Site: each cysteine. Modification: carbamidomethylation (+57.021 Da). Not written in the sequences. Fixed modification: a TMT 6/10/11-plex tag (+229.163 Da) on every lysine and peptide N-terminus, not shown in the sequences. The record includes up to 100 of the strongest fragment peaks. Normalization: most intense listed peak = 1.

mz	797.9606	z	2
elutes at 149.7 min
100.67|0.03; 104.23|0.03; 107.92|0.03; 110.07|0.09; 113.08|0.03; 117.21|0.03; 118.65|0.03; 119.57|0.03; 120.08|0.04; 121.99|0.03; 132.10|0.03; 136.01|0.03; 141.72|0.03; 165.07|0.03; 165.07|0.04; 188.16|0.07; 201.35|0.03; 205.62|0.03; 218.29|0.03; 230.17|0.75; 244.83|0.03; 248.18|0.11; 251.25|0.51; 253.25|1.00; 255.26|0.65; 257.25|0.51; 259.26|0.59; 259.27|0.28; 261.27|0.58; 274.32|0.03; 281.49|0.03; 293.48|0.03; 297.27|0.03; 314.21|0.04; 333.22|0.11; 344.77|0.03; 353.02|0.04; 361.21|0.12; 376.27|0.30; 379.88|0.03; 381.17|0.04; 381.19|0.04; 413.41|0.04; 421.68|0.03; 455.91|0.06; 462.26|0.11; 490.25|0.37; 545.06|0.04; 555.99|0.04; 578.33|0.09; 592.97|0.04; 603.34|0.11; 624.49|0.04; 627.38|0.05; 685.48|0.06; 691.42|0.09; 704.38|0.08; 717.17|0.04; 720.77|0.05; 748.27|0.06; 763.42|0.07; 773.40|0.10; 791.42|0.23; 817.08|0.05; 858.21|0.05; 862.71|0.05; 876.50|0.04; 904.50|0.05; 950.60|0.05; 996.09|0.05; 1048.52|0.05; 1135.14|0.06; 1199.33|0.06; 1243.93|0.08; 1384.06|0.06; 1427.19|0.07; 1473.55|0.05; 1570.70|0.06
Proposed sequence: MEITSLLSDK (high, 99%)
PTMs: only the fixed ones
Theoretical neutral mass: 1593.9053 Da
Share of listed intensity explained: 28%
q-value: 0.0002
Peak assignments: 230.17 (intact tag) | 333.22 (a1) | 361.21 (b1) | 376.27 (y1) | 462.26 (a2) | 490.25 (b2) | 578.33 (y3) | 603.34 (b3) | 691.42 (y4) | 704.38 (b4) | 763.42 (a5) | 773.40 (b5-H2O) | 791.42 (b5) | 904.50 (b6)

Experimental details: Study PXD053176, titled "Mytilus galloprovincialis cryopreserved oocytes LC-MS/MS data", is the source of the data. The sample under study is from Mytilus galloprovincialis. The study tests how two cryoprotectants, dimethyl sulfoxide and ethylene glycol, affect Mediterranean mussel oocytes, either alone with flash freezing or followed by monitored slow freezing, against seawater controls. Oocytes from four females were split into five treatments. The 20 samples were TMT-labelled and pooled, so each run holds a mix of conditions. The protease used was trypsin. The mass spectrometer was LTQ Orbitrap Elite.